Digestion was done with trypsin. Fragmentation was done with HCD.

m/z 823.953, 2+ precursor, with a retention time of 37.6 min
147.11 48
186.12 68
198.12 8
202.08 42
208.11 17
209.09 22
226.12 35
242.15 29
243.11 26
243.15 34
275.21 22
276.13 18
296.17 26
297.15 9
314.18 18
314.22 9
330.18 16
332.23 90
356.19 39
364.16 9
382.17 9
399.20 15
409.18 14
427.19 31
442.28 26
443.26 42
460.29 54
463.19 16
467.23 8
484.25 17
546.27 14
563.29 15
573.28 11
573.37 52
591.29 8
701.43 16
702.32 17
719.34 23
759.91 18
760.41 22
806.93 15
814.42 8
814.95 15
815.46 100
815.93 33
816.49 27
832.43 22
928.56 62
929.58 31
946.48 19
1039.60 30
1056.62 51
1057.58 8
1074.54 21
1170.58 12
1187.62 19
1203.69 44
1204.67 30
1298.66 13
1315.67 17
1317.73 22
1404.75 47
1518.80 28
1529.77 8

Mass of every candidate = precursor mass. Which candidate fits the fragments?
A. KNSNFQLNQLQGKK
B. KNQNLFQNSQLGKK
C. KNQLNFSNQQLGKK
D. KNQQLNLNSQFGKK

(A)
b and y ion matches: 23 for A, 10 for B, 14 for C and 8 for D.

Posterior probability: 99%
Annotation:
147.11  y1
275.21  y2
332.23  y3
460.29  y4
573.37  y5
701.43  y6
815.46  y7
928.56  y8
1056.62  y9
1203.69  y10
1317.73  y11
1404.75  y12
1518.80  y13
759.91  y13^2
243.15  b2
330.18  b3
591.29  b5
719.34  b6
832.43  b7
946.48  b8
1074.54  b9
1187.62  b10
1315.67  b11
314.22  y3-H2O
442.28  y4-H2O
443.26  y4-NH3
1039.60  y9-NH3
226.12  b2-NH3
427.19  b4-NH3
573.28  b5-H2O
702.32  b6-NH3
814.42  b7-H2O
1170.58  b10-NH3
1298.66  b11-NH3
563.29  a5
814.95  precursor-H2O^2
186.12  int(GK)
202.08  int(NS)
242.15  int(QL)
243.11  int(NQ)
276.13  int(FQ)
314.18  int(QGK)
356.19  int(QLN)
463.19  int(NSNF)
484.25  int(QLNQ)
760.41  y13^2+i